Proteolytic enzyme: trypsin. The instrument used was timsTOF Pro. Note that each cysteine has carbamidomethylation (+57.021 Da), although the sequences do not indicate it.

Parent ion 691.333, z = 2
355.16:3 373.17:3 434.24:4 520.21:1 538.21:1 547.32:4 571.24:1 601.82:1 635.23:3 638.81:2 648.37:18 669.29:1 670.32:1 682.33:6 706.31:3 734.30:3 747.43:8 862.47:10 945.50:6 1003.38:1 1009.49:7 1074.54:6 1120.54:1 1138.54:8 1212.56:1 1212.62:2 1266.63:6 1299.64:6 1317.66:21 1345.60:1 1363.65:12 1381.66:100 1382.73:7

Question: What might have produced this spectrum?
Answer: DKEM[Oxidation]DVTIASTR, probability 0.99

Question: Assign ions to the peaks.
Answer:
- 434.24: y4
- 547.32: y5
- 648.37: y6
- 747.43: y7
- 862.47: y8
- 1009.49: y9
- 1138.54: y10
- 1266.63: y11
- 373.17: b3
- 520.21: b4
- 635.23: b5
- 734.30: b6
- 945.50: y9-CH4SO
- 1074.54: y10-CH4SO
- 1120.54: y10-H2O
- 355.16: b3-H2O
- 571.24: b5-CH4SO
- 706.31: a6
- 682.33: prec-H2O 2+
- 1381.66: prec

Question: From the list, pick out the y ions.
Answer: y4, y5, y6, y7, y8, y9, y10 and y11.

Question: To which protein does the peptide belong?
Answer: Inter-alpha-trypsin inhibitor heavy chain H3-like (LOC110494030, A0A8C7VP41, Oncorhynchus mykiss), residues 804 to 815 (shared; other genes: 2).

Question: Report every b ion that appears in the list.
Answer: b3, b4, b5 and b6.

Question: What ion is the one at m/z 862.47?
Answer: For m/z 862.47, the assignment is y8: the last 8 residues (DVTIASTR), charge 1+.